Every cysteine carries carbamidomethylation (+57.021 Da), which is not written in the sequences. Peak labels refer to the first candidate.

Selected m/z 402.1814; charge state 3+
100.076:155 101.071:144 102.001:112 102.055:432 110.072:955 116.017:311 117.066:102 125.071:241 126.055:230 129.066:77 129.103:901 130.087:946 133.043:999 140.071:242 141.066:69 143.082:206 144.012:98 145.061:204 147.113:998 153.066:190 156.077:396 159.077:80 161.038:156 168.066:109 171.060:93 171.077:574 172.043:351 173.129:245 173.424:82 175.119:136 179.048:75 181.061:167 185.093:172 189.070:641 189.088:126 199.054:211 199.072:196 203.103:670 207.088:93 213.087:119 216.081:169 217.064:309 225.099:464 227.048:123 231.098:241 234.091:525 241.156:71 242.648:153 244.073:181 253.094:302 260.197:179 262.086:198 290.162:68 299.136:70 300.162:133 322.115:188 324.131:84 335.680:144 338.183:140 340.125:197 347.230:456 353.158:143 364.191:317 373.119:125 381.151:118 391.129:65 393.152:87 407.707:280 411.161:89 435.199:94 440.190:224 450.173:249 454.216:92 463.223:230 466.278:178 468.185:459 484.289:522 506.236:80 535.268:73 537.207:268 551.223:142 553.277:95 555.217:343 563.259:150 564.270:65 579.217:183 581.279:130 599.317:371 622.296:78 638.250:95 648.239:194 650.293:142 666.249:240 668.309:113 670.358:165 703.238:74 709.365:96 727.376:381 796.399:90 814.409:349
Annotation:
Imm-E 102.055
Imm-H 110.072
y1-H2O 129.103
y1-NH3 130.087
a1 133.043
y1 147.113
a2 234.091
y4(2+) 242.648
b2-H2O 244.073
y2 260.197
b2 262.086
y5(2+) 300.162
int. DHS-H2O 322.115
int. ADH 324.131
y6(2+) 335.680
int. HSI 338.183
int. DHS 340.125
y3 347.230
y7(2+) 364.191
b3-H2O 373.119
int. GADH 381.151
b3 391.129
y8(2+) 407.707
int. ADHS 411.161
y9-H2O(2+) 463.223
y4-H2O 466.278
y4 484.289
y5 599.317
y6 670.358
b7-H2O 703.238
y7-H2O 709.365
y7 727.376
y8-H2O 796.399
y8 814.409
Matches:
* CTESGADHSIK [99%]
Modifications: only the fixed ones
Molecular formula: C47H77N15O20S
Matched intensity: 47%
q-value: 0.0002
Observed mass: 1203.522 Da
Order not fixed by the main ion series: C1-T2

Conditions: The material is from Arabidopsis thaliana. The sample: strain: T87 cell line; material: cultured cells; genotype: stably expressing 3xFLAG-10xHis-NRPE1 and GFP; extract: anti-FLAG affinity purified Pol V complex; medium: JPL3 medium. The peptides come from proteins digested with trypsin. Spectra were acquired by HCD fragmentation; the instrument was Q Exactive.